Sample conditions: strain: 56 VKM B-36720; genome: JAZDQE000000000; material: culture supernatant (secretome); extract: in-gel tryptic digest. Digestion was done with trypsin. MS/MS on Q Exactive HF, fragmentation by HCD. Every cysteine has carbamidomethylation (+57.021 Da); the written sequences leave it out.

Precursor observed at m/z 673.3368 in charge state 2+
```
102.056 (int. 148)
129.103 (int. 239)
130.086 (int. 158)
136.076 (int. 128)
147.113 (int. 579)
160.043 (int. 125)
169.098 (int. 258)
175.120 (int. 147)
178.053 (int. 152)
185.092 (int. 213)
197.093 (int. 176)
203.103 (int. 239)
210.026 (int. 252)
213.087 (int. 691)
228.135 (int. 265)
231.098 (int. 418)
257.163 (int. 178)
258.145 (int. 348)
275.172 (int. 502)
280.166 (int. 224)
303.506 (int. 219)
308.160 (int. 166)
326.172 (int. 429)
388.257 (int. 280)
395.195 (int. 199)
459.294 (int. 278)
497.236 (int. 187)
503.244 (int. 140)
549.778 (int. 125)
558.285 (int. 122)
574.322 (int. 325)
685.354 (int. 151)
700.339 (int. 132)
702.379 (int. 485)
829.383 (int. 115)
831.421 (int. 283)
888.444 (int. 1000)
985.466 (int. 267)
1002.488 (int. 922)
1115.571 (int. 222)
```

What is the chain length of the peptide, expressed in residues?
It contains 12 residues.

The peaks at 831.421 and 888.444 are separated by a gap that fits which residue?
A gap of 57.023 fits glycine (G), residue mass 57.021.

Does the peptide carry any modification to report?
No, nothing to report.

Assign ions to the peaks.
147.113,y1
275.172,y2
388.257,y3
459.294,y4
574.322,y5
702.379,y6
831.421,y7
888.444,y8
1002.488,y9
1115.571,y10
558.285,y10²⁺
231.098,b2
129.103,y1-H2O
130.086,y1-NH3
257.163,y2-H2O
258.145,y2-NH3
685.354,y6-NH3
985.466,y9-NH3
549.778,y10-NH3²⁺
213.087,b2-H2O
326.172,b3-H2O
497.236,b5-H2O
102.056,a1
203.103,a2
228.135,int LN

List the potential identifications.
ETLNGEQDAIQK
How sure: near certain
Other possibilities: none

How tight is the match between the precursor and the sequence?
The calculated m/z equals 673.3333; accordingly, the error equals +5.1 ppm.

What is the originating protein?
Large ribosomal subunit protein bL17 (rplQ, A0A3D9HUL4, Cohnella phaseoli), residues 69 to 80 (other genes whose proteins hold it: 1).

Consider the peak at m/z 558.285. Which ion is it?
Peak m/z 558.285 -> y10²⁺: the last 10 residues (LNGEQDAIQK), charge 2+.

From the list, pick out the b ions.
b2.